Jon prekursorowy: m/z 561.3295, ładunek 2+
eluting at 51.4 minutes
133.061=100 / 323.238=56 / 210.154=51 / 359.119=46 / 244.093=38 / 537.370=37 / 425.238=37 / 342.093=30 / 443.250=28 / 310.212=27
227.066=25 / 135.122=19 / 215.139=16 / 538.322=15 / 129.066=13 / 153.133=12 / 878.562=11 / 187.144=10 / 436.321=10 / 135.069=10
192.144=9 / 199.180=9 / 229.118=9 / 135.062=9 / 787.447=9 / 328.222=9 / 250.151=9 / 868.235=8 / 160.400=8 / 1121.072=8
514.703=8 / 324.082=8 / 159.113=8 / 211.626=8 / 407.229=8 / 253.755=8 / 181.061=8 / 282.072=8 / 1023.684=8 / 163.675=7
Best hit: DQDLITIIGK(+6) - almost certain
Modifications: a heavy SILAC label on K10
Formula: C43[13C]6H86N12O17
Matched intensity: 59%
Bonds covered: 7 of 9
From protein: Vigilin (Hdlbp, Q8VDJ3)
Location: 770-779
Taxon: Mus musculus
What each peak is:
135.122 y1-H2O
153.133 y1
187.144 internal-IT-CO
192.144 y2-H2O
210.154 y2
215.139 internal-IT
227.066 b2-NH3
229.118 internal-DL
244.093 b2
310.212 internal-LIT-H2O
323.238 y3
328.222 internal-LIT
342.093 b3-NH3
359.119 b3
436.321 y4
443.250 internal-DLIT
537.370 y5
878.562 y8

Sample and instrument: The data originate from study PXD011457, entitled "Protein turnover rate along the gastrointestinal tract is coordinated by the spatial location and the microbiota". Species of origin: Mus musculus. Sample conditions: treatment: germ-free. The digesting enzyme was trypsin. Fragmented using HCD.